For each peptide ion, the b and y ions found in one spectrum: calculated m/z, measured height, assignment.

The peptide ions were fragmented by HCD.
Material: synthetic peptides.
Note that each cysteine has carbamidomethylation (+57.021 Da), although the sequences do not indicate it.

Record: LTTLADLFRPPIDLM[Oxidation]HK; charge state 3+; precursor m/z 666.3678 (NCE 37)
147.1128(53%) <y1>
215.1390(88%) <b2>
284.1717(100%) <y2>
316.1867(7%) <b3>
431.2071(18%) <y3>
544.2912(35%) <y4>
635.3423(19%) <y10^2>
659.3181(17%) <y5>
691.8843(32%) <y11^2>
749.3978(33%) <y12^2>
784.9163(72%) <y13^2>
841.4584(32%) <y14^2>
891.9822(22%) <y15^2>
966.5077(31%) <y8>

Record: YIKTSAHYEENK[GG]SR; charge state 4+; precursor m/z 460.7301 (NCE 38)
175.1190(23%) <y1>
252.6481(2%) <y3^2>
262.1510(100%) <y2>
277.1547(10%) <b2>
401.2163(10%) <b7^2>
405.2496(1%) <b3>
482.7480(3%) <b8^2>
504.2889(14%) <y3>
506.2973(2%) <b4>
547.2693(6%) <b9^2>
588.7733(6%) <y8^2>
611.7906(4%) <b10^2>
618.3318(6%) <y4>
624.2918(1%) <y9^2>
664.3665(3%) <b6>
667.8078(2%) <y10^2>
668.8120(2%) <b11^2>
718.3317(3%) <y11^2>
747.3744(5%) <y5>
782.3792(1%) <y12^2>
801.4254(6%) <b7>
876.4170(6%) <y6>
1039.4803(7%) <y7>

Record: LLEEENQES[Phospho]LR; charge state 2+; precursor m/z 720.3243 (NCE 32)
175.1190(29%) <y1>
227.1754(100%) <b2>
288.2030(30%) <y2>
356.2180(25%) <b3>
455.2014(21%) <y3>
485.2606(10%) <b4>
584.2440(11%) <y4>
826.3455(29%) <y6>
955.3881(19%) <y7>
1084.4307(30%) <y8>
1213.4733(39%) <y9>
1326.5574(7%) <y10>

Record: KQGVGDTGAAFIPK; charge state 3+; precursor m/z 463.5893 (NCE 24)
147.1128(7%) <y1>
244.1656(100%) <y2>
252.6627(4%) <y4^2>
257.1608(3%) <b2>
288.1812(15%) <y5^2>
293.1532(4%) <b6^2>
314.1823(2%) <b3>
323.6998(7%) <y6^2>
343.6770(14%) <b7^2>
352.2105(6%) <y7^2>
357.2496(22%) <y3>
372.1878(7%) <b8^2>
402.7343(10%) <y8^2>
407.7063(5%) <b9^2>
413.2507(9%) <b4>
443.2249(5%) <b10^2>
460.2478(7%) <y9^2>
470.2722(8%) <b5>
504.3181(51%) <y4>
575.3552(86%) <y5>
585.2991(48%) <b6>
621.8275(1%) <b13^2>
646.3923(40%) <y6>
686.3468(14%) <b7>
703.4138(57%) <y7>
743.3682(32%) <b8>
804.4614(5%) <y8>
814.4053(20%) <b9>
885.4424(8%) <b10>
1032.5109(8%) <b11>

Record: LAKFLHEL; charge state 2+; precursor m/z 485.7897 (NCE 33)
132.1019(22%) <y1>
185.1284(25%) <b2>
261.1445(5%) <y2>
313.2234(4%) <b3>
355.7210(25%) <b6^2>
393.7291(35%) <y6^2>
398.2034(100%) <y3>
420.2423(24%) <b7^2>
429.2476(51%) <y7^2>
460.2918(14%) <b4>
511.2875(24%) <y4>
573.3759(8%) <b5>
658.3559(62%) <y5>
710.4348(24%) <b6>
786.4509(58%) <y6>
839.4774(8%) <b7>
857.4880(48%) <y7>

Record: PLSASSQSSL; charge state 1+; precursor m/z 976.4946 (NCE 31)
211.1441(84%) <b2>
298.1761(100%) <b3>
306.1660(15%) <y3>
369.2133(84%) <b4>
434.2245(25%) <y4>
456.2453(81%) <b5>
521.2566(14%) <y5>
543.2773(24%) <b6>
608.2886(22%) <y6>
671.3359(69%) <b7>
758.3679(41%) <b8>
766.3577(18%) <y8>

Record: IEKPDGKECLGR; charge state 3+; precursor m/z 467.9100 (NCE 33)
175.1190(5%) <y1>
232.1404(7%) <y2>
243.1339(9%) <b2>
345.2245(6%) <y3>
381.7000(3%) <y6^2>
410.2107(25%) <y7^2>
467.7242(15%) <y8^2>
505.2551(20%) <y4>
516.2505(100%) <y9^2>
580.2980(33%) <y10^2>
583.3086(3%) <b5>
634.2977(28%) <y5>
644.8193(12%) <y11^2>
762.3927(3%) <y6>
819.4141(18%) <y7>
934.4411(13%) <y8>
1031.4939(17%) <y9>

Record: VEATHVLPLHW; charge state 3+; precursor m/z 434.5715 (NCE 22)
205.0972(5%) <y1>
229.1183(20%) <b2>
269.6346(3%) <b5^2>
276.6501(2%) <y4^2>
319.1689(7%) <b6^2>
342.1561(7%) <y2>
375.7109(3%) <b7^2>
451.2558(11%) <y7^2>
501.7796(6%) <y8^2>
537.2982(95%) <y9^2>
538.2620(8%) <b5>
549.3087(3%) <b10^2>
552.2929(23%) <y4>
601.8195(100%) <y10^2>
637.3304(5%) <b6>
665.3770(12%) <y5>
750.4145(2%) <b7>
764.4454(5%) <y6>
960.5513(2%) <b9>

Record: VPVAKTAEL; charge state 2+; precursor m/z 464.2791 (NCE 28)
132.1019(6%) <y1>
197.1284(13%) <b2>
296.1969(2%) <b3>
414.7449(100%) <y8^2>
561.3243(4%) <y5>
632.3614(23%) <y6>
731.4298(19%) <y7>
796.4564(2%) <b8>
828.4825(12%) <y8>

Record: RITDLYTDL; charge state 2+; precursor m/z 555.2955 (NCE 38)
132.1019(23%) <y1>
247.1288(22%) <y2>
270.1924(2%) <b2>
348.1765(2%) <y3>
371.2401(3%) <b3>
432.2347(2%) <b7^2>
486.2671(100%) <b4>
599.3511(72%) <b5>
762.4145(28%) <b6>
863.4622(5%) <b7>
978.4891(18%) <b8>

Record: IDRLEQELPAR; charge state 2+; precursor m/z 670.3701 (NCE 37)
175.1190(75%) <y1>
229.1183(9%) <b2>
246.1561(4%) <y2>
343.2088(39%) <y3>
378.2060(3%) <b6^2>
385.2194(20%) <b3>
442.7273(5%) <b7^2>
456.2929(56%) <y4>
498.3035(3%) <b4>
547.7957(20%) <b9^2>
556.3146(100%) <y9^2>
585.3355(13%) <y5>
613.8280(8%) <y10^2>
627.3461(20%) <b5>
713.3940(34%) <y6>
755.4046(13%) <b6>
842.4366(29%) <y7>
884.4472(68%) <b7>
955.5208(33%) <y8>
997.5313(29%) <b8>
1094.5841(9%) <b9>
1165.6212(9%) <b10>